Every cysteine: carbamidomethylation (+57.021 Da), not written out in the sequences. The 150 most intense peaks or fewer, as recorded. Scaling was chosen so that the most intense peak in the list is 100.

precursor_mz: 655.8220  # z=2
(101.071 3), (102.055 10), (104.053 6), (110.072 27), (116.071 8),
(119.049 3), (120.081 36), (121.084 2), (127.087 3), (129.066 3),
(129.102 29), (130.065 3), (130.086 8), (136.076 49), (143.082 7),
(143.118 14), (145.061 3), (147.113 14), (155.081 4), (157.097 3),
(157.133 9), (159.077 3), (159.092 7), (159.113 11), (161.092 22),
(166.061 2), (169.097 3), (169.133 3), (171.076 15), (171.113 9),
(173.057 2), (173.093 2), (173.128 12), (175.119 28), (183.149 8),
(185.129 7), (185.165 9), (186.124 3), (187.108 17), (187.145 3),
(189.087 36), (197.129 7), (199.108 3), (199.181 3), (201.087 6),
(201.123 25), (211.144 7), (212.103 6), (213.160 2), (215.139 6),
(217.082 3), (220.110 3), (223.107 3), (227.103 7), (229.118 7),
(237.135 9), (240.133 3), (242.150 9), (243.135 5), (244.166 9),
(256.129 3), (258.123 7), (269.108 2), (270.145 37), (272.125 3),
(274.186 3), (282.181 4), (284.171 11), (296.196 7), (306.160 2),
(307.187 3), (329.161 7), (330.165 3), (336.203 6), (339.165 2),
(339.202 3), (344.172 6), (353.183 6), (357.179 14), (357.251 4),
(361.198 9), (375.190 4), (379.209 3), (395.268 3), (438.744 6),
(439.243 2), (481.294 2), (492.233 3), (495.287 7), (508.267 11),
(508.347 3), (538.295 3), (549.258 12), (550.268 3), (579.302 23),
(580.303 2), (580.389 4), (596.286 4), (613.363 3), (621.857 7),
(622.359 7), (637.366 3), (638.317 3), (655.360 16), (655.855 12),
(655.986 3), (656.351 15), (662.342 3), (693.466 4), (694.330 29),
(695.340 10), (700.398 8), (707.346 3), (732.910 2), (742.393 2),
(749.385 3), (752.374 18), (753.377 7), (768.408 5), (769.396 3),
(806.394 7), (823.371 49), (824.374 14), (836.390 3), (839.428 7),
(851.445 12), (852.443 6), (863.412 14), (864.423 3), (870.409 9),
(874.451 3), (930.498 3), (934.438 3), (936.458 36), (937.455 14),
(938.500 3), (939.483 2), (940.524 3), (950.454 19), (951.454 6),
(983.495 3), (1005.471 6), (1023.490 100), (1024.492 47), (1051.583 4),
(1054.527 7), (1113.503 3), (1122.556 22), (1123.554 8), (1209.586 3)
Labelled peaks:
ion	m/z
y8	1023.49
y6	823.37
y8 iso1	1024.49
b3-H2O	270.15
F immonium	120.08
b2	189.09
y7	936.46
y5	694.33
y1	175.12
int. SL	201.12
y4	579.30
a2	161.09
y9	1122.56
b9	950.45
int. SV	187.11
b2-H2O	171.08
y7 iso1	937.46
y6 iso1	824.37
b4-H2O	357.18
int. SL-CO	173.13
int. SV-CO	159.11
y3	508.27
E immonium	102.06
y2	361.20
y9 iso1	1123.55
W immonium	159.09
int. LE-CO	215.14
b9 iso1	951.45
y2-NH3	344.17
y8-H2O	1005.47
int. LE	243.14
b4	375.19
int. SV-H2O	169.10
y10	1209.59
int. SLE	330.17
y4 iso1	580.30
F immonium iso1	121.08
Hits: {"TSVSLEDAFWR": "firm, 99%"}
PTMs: none | Chemical formula: C59H87N15O19 | Matched intensity: 50% | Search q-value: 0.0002

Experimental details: In terms of species, the sample is from Methylocystis hydrogenophila. Cleavage enzyme: trypsin. The instrument was Q Exactive.